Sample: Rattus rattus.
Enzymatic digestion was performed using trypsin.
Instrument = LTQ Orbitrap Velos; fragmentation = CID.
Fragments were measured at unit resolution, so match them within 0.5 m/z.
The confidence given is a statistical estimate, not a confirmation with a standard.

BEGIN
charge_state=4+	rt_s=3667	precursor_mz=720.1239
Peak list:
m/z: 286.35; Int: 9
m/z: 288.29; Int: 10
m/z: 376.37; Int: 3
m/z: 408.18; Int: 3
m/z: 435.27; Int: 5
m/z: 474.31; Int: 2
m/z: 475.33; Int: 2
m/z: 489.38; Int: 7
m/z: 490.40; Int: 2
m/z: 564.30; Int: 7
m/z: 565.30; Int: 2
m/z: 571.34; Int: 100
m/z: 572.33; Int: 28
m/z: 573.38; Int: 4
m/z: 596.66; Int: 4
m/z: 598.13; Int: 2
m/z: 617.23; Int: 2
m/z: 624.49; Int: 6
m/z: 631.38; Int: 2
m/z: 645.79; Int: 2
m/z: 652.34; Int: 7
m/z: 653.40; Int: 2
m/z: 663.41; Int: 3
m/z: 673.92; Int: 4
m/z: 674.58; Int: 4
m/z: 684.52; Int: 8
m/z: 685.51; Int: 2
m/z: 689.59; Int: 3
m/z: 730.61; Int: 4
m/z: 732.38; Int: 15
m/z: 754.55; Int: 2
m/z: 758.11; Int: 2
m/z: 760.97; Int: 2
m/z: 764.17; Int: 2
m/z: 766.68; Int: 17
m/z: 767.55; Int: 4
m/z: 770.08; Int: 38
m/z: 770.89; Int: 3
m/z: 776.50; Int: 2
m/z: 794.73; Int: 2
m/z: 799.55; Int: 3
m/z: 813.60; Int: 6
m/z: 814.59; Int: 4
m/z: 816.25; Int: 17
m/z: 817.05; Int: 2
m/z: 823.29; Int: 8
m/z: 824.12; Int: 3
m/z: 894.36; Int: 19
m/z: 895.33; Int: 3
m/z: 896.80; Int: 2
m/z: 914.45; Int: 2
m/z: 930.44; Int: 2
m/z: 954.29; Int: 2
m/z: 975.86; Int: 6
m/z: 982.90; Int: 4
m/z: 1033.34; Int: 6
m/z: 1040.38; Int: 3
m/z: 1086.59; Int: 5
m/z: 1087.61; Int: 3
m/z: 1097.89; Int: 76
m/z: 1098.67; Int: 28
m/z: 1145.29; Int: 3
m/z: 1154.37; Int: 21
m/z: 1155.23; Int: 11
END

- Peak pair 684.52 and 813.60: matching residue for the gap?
  Here the gap is 129.08, a match for glutamate (E) with its residue mass of 129.04.

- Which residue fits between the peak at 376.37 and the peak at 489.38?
  Subtraction gives 113.01, which matches the residue mass of leucine or isoleucine (L/I) (113.08).

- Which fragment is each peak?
  286.35 = y5++; 288.29 = y2; 376.37 = b1; 474.31 = y4; 489.38 = b2; 490.40 = b2 M+1; 571.34 = y5; 572.33 = y5 M+1; 673.92 = y11++; 684.52 = y6; 685.51 = y6 M+1; 730.61 = y12++; 766.68 = b11++; 799.55 = b4; 813.60 = y7; 816.25 = b12++; 823.29 = y14++; 894.36 = b13++; 1086.59 = b7; 1087.61 = b7 M+1; 1097.89 = b16++; 1154.37 = b17++

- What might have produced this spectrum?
  [+304.2054]-AIYFDGDFGQIVRYDEIPADLR
Confidence in the match: firm, 99%
Not ruled out: none

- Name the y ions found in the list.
  y2, y4, y5, y6, y7, y11, y12 and y14.

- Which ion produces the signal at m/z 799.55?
  The ion b4 accounts for m/z 799.55: the first 4 residues (AIYF), charge 1+.

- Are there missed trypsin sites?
  The chain stayed uncut after R13, which makes 1.